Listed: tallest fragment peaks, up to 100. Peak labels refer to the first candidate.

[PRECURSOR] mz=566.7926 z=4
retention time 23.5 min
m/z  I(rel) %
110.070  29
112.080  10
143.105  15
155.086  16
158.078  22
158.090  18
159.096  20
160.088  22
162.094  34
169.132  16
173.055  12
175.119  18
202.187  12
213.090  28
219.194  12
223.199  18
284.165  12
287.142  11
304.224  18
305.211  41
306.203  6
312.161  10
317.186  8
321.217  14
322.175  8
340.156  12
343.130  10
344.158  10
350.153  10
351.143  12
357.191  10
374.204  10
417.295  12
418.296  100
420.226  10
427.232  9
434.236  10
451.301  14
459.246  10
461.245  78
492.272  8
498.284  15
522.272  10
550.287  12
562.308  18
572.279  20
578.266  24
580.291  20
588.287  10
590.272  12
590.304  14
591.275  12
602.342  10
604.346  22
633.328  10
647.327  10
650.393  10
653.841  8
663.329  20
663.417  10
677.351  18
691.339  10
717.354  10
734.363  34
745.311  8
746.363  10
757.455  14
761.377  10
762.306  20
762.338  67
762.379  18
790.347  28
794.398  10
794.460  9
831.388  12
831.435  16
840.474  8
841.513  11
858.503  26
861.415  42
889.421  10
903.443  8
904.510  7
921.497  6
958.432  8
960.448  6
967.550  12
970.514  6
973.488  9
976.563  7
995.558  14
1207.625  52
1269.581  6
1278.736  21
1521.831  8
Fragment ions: [(418.296, "b1"), (461.245, "y4"), (762.338, "y7"), (1207.625, "b8"), (861.415, "y8"), (305.211, "tag ion"), (110.070, "imm(H)"), (858.503, "b5"), (578.266, "y11-NH3++"), (572.279, "y5-H2O"), (158.090, "y1-NH3"), (175.119, "y1"), (498.284, "b6++"), (757.455, "b4"), (995.558, "b6"), (344.158, "y6-H2O++"), (357.191, "y3-NH3"), (840.474, "b5-H2O"), (745.311, "y7-NH3")]
Possible peptides:
* (itraq8)-LPNQTHPDVPVGDESQAR (very high)
Mods: an iTRAQ 8-plex tag on the N-terminus
Precursor error: -3.8 ppm
Explained intensity: 37%
Bonds covered: 9 of 17
Protein: serine--tRNA ligase (TCF25, A0ABI8A7D8)

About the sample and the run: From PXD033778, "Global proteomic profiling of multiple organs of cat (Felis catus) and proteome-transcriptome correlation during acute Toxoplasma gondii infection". The biological source of the sample is Felis catus. Sample details: time: 7 days post-infection. The proteins underwent trypsin digestion. Mass spectrometer: TripleTOF 5600.